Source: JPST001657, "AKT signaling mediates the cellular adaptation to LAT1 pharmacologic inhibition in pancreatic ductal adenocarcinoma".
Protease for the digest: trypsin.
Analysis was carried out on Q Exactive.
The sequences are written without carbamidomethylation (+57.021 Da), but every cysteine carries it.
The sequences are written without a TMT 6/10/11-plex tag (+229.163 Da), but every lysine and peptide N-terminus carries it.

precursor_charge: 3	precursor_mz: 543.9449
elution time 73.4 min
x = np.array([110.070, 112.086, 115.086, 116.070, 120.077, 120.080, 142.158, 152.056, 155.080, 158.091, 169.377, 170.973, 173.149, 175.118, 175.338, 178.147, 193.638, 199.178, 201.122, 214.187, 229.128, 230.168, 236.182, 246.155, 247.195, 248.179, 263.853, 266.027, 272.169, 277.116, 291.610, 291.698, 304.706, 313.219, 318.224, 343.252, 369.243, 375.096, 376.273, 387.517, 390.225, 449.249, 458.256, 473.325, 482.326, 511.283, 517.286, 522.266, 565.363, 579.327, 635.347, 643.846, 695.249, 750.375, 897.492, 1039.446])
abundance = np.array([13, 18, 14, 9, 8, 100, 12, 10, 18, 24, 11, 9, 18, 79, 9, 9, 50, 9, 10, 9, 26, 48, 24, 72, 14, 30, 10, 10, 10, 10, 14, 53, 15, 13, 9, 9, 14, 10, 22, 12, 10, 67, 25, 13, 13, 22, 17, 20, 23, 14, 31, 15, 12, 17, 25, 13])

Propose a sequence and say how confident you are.
RLT(+79.97)AEDLFEAR
Posterior probability: 99%

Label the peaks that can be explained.
imm. F: 120.080
y1: 175.118
y2: 246.155
b6-H3PO4^2: 449.249
b3-H3PO4^2: 291.698
b1^2: 193.638
cleaved tag: 230.168
y5: 635.347
y2-NH3: 229.128
b6-H3PO4: 897.492
y1-NH3: 158.091
p-H3PO4^3: 511.283
y4: 522.266
imm. R-NH3: 112.086
y6: 750.375
b9-H3PO4^2: 643.846
b8-H3PO4^2: 579.327
b2-NH3: 482.326
internal-FE: 277.116